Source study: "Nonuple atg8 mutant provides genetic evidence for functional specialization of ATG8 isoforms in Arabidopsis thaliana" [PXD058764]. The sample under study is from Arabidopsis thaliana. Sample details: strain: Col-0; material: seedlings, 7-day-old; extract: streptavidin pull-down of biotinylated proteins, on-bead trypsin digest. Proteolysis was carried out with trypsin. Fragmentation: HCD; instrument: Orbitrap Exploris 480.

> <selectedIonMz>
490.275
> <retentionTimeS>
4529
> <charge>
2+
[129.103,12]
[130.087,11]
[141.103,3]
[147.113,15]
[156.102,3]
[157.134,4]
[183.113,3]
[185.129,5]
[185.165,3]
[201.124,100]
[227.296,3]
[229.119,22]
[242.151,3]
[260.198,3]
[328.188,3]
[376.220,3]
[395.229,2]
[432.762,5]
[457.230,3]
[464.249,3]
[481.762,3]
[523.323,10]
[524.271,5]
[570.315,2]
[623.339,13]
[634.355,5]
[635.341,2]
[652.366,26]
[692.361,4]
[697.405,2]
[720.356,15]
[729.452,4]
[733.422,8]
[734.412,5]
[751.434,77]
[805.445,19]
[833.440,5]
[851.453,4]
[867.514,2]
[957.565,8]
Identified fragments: no assignments
Shortlist: unidentified
Neutral mass: 978.535 Da